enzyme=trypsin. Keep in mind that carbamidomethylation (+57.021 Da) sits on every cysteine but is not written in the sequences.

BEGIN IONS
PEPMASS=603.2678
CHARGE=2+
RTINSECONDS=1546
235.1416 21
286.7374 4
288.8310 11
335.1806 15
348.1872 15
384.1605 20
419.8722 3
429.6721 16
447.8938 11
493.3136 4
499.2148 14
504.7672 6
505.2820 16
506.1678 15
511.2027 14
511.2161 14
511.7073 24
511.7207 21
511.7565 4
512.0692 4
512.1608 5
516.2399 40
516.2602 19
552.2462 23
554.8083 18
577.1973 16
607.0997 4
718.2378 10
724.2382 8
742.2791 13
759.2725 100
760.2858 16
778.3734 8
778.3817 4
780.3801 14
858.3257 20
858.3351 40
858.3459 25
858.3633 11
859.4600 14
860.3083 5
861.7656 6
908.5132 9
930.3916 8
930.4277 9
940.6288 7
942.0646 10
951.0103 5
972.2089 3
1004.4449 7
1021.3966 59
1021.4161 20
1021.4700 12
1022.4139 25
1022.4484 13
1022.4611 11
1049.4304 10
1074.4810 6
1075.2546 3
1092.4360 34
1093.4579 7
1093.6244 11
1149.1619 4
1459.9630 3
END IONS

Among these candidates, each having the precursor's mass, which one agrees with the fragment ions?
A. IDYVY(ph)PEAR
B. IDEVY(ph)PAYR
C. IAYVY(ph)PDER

C fits best. b and y ion matches: 1 for A, 1 for B and 8 for C.

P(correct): 99%
Peak labels: y4 (516.24), y5 (759.27), y6 (858.34), y6^2 (429.67), y7 (1021.40), y7^2 (511.20), y8 (1092.44), b3 (348.19), y4-NH3 (499.21), int. YVY(ph) (506.17)